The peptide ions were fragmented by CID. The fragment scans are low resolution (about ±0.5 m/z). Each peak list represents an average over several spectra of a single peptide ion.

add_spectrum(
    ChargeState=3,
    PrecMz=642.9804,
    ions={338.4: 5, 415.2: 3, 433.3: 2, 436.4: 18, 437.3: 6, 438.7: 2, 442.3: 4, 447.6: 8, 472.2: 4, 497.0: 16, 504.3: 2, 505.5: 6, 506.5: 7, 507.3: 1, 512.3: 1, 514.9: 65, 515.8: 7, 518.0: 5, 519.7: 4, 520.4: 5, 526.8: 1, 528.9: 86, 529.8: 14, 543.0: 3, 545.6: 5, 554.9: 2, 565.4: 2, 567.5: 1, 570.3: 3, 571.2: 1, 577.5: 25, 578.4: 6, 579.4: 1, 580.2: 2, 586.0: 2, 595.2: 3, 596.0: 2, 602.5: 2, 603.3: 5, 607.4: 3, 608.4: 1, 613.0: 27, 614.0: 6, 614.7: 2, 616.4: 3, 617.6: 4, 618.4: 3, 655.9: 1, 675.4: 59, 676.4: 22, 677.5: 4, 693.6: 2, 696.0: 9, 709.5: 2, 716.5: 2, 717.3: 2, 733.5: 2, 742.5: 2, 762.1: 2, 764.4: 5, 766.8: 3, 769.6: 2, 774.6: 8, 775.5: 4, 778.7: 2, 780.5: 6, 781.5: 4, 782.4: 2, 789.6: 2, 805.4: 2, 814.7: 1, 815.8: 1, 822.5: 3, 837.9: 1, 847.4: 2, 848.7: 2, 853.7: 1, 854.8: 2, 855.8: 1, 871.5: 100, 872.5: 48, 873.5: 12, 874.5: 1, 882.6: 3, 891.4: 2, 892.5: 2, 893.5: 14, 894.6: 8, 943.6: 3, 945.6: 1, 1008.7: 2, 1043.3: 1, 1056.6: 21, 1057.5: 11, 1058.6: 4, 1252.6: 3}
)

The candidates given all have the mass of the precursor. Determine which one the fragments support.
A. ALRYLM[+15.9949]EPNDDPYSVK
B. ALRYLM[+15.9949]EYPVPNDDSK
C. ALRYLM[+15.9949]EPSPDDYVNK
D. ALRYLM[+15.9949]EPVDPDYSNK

The answer is ALRYLM[+15.9949]EYPVPNDDSK, option B. Series b and y, matched ions: 10 for A, 20 for B, 9 for C and 12 for D.

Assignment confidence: firm
Interpreted peaks:
y8 2+: 436.4
b7 2+: 447.6
b4: 504.3
y9 2+: 518.0
b8 2+: 528.9
b9 2+: 577.5
y6: 675.4
y6 13C: 676.4
b6: 764.4
y8: 871.5
y8 13C: 872.5
b7: 893.5
b7 13C: 894.6
b8: 1056.6
b8 13C: 1057.5